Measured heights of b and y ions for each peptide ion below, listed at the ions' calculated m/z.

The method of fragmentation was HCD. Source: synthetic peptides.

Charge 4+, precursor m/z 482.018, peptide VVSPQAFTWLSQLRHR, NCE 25
175.119	50	y1
199.144	170	b2
286.176	50	b3
365.877	30	y8^3
398.730	190	y6^2
399.560	80	y9^3
448.583	10	y10^3
455.272	400	y7^2
511.287	80	b5
547.299	200	y13^3
548.312	799	y8^2
576.309	300	y14^3
582.325	230	b6
598.836	999	y9^2
672.370	330	y10^2
707.889	240	y11^2
729.393	60	b7
771.918	90	y12^2
820.444	20	y13^2
830.441	10	b8

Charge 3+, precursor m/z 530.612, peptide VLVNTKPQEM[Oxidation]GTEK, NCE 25
213.160	230	b2
312.228	20	b3
468.211	10	y8^2
532.258	30	y9^2
582.782	50	y10^2
639.803	340	y11^2
657.840	40	b12^2
689.338	999	y12^2
745.880	150	y13^2
935.414	100	y8

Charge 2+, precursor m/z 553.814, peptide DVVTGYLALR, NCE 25
175.119	30	y1
215.103	529	b2
288.203	30	y2
314.171	200	b3
359.240	60	y3
397.232	30	y7^2
415.219	100	b4
446.766	120	y8^2
472.324	90	y4
635.388	110	y5
692.409	539	y6
793.457	999	y7
892.525	529	y8

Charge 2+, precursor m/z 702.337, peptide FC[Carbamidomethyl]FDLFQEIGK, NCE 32
147.113	90	y1
204.134	440	y2
308.106	859	b2
317.218	210	y3
446.261	250	y4
455.175	30	b3
570.202	120	b4
574.320	210	y5
628.803	70	y10^2
683.286	50	b5
721.388	500	y6
834.472	290	y7
949.499	559	y8
1087.455	20	b8
1096.567	999	y9
1256.598	120	y10

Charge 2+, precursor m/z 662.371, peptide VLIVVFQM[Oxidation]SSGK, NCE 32
147.113	40	y1
204.134	30	y2
213.160	999	b2
291.166	40	y3
326.244	400	b3
378.198	90	y4
400.684	30	y7^2
425.312	140	b4
450.218	30	y8^2
524.381	10	b5
525.234	120	y5
653.292	110	y6
800.361	410	y7
899.429	500	y8
998.498	370	y9
1111.582	190	y10

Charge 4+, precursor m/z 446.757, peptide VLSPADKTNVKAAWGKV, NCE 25
118.086	20	y1
213.160	150	b2
246.181	10	y2
300.192	30	b3
303.203	20	y3
463.261	40	y13^3
489.282	20	y4
495.612	609	y14^3
524.623	999	y15^3
537.309	20	y10^2
556.314	70	b16^3
560.319	20	y5
562.318	170	y16^3
601.356	20	y11^2
631.356	50	y6
658.870	40	y12^2
694.388	70	y13^2
742.915	110	y14^2
759.451	10	y7
786.431	10	y15^2

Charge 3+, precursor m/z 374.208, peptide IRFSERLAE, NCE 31
148.060	519	y1
219.098	140	y2
270.192	100	b2
395.222	999	b6^2
417.261	30	b3
451.764	280	b7^2
487.283	290	b8^2
488.283	90	y4
504.267	170	y8^2
617.325	50	y5
633.336	120	b5
704.357	30	y6

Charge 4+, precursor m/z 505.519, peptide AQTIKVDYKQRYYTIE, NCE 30
148.060	999	y1
200.103	290	b2
261.145	50	y2
301.151	80	b3
414.235	20	b4
493.249	50	y11^3
586.977	90	b14^3
588.325	10	b10^2
607.324	30	y14^3
624.672	10	b15^3
632.322	20	y9^2
641.398	30	b6
666.375	10	b11^2
747.907	10	b12^2
756.425	150	b7
803.417	20	y12^2
829.438	70	b13^2
879.962	260	b14^2
919.488	10	b8

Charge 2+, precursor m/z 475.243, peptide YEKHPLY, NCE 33
182.081	999	y1
279.637	24	b4^2
293.113	797	b2
295.165	238	y2
328.164	238	b5^2
384.706	166	b6^2
392.218	559	y3
393.711	59	y6^2
421.208	107	b3
529.277	131	y4
558.267	333	b4
655.320	202	b5
657.372	321	y5
768.404	404	b6
786.414	333	y6

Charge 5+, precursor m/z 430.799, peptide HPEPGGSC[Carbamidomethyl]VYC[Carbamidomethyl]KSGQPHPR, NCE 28
175.119	110	y1
235.119	639	b2
253.645	220	y4^2
259.622	60	b5^2
272.172	440	y2
356.179	30	y9^3
364.162	999	b3
389.701	90	y7^2
409.231	90	y3
410.533	200	y10^3
443.556	110	y11^3
453.749	200	y8^2
496.899	200	y12^3
506.283	809	y4
518.236	170	b5
525.910	20	y13^3
533.764	370	y9^2
575.257	150	b6
615.296	749	y10^2
634.342	30	y5
664.830	240	y11^2
691.363	170	y6
744.845	100	y12^2
778.395	310	y7
906.490	100	y8
958.431	20	y17^2
1066.521	20	y9

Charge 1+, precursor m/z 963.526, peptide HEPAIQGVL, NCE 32
267.109	999	b2
416.250	170	y4
435.199	310	b4
529.334	50	y5
548.283	390	b5
676.341	360	b6
697.424	889	y7
733.363	170	b7
832.431	290	b8

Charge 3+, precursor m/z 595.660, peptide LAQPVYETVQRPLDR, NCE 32
175.119	110	y1
185.128	80	b2
313.187	50	b3
442.259	10	y7^2
492.783	70	y8^2
500.283	30	y4
557.304	70	y9^2
638.836	190	y10^2
688.370	90	y11^2
736.896	999	y12^2
800.926	80	y13^2
801.414	60	b7
836.444	70	y14^2